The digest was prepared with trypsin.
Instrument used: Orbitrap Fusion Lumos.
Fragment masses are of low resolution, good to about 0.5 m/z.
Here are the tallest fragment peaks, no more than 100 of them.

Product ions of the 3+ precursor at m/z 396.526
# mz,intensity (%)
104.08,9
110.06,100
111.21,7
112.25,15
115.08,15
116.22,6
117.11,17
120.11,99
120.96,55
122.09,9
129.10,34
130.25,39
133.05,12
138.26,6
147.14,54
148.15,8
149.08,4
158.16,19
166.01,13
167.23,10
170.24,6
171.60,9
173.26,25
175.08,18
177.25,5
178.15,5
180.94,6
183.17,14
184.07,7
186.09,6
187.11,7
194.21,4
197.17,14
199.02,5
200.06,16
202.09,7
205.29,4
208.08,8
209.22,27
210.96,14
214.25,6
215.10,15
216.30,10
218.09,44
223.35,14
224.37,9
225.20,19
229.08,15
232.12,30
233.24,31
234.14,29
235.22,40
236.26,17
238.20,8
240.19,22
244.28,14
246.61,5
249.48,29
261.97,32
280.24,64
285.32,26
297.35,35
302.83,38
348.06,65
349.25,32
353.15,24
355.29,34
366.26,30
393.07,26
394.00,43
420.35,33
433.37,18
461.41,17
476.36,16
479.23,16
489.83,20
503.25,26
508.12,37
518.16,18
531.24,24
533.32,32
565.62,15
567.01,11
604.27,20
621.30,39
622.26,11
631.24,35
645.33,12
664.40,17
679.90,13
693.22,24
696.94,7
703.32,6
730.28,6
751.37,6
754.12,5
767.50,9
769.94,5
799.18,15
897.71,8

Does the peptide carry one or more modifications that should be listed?
Yes, as follows: oxidation on M7.

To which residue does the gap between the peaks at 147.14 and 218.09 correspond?
The two peaks differ by 70.95; this matches alanine (A), residue mass 71.04.

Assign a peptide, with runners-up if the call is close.
AAHNNLM[+15.9949]AMAK
Certainty: near certain, 98%

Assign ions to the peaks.
147.14 is y1; 218.09 is y2; 280.24 is b3; 394.00 is b4; 508.12 is b5; 621.30 is b6; 129.10 is y1-18; 751.37 is b7-17; 115.08 is a2; 420.35 is y4 or b8^2; 104.08 is Imm-M; 110.06 is Imm-H; 622.26 is b6+i

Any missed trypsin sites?
The peptide contains none.